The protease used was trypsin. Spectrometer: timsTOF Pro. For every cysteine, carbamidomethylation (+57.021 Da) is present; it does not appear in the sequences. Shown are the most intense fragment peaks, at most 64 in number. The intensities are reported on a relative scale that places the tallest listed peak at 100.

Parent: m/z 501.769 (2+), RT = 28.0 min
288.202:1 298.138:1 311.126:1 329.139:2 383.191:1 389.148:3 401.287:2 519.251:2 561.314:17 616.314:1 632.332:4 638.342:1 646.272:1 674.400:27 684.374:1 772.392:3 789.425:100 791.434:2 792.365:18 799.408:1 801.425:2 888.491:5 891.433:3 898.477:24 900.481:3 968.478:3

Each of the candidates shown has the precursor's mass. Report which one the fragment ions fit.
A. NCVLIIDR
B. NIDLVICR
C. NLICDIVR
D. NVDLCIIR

Answer: D, NVDLCIIR. b and y ions matched in the spectrum: 1 for A, 1 for B, 1 for C and 7 for D.

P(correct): 99%
Annotated peaks:
| m/z | ion |
|---|---|
| 288.202 | y2 |
| 329.139 | b3 |
| 389.148 | internal-DLC |
| 401.287 | y3 |
| 561.314 | y4 |
| 674.400 | y5 |
| 772.392 | y6-NH3 |
| 789.425 | y6 |
| 888.491 | y7 |